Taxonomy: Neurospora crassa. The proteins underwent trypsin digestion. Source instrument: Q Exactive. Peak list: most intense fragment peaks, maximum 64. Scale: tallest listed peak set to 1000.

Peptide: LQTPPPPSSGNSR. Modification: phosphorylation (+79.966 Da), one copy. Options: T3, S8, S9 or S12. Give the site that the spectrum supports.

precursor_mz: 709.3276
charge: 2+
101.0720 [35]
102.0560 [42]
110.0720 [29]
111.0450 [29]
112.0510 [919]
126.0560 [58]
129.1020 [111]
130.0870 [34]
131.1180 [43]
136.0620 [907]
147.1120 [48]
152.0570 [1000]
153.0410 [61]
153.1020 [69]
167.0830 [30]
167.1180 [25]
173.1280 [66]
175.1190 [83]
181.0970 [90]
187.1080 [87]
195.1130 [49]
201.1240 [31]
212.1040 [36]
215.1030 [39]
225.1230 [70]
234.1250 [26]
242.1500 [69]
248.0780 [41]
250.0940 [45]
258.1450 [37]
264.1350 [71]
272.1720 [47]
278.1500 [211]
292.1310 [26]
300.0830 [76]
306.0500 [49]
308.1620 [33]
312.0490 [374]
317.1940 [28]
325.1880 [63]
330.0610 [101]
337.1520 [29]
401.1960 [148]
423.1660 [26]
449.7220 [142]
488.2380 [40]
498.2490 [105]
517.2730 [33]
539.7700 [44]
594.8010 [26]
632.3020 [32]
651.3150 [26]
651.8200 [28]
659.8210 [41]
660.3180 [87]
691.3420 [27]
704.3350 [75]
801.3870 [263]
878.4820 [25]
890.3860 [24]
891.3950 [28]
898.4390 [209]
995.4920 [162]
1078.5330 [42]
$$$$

T3 is the modified position, so the peptide reads LQT(ph)PPPPSSGNSR. The evidence from y(8) at 801.3870, y(9) at 898.4390 and y(10) at 995.4920 fits T3 and not S8. The observation of y(8) at 801.3870, y(9) at 898.4390 and y(10) at 995.4920 is consistent with T3 and inconsistent with S9. Ion(s) y(8) at 801.3870, y(9) at 898.4390 and y(10) at 995.4920: match for T3, no match for S12.

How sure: confident, 99%
Peak assignments: imm. Q at 101.0720 | y(1) at 175.1190 | b(2)-NH3 at 225.1230 | b(2) at 242.1500 | b(3)-H3PO4 at 325.1880 | y(8)++ at 401.1960 | b(3) at 423.1660 | y(9)++ at 449.7220 | y(10)++ at 498.2490 | y(11)-H3PO4++ at 539.7700 | y(7) at 704.3350 | y(8) at 801.3870 | y(9) at 898.4390 | y(10) at 995.4920 | y(11)-H3PO4 at 1078.5330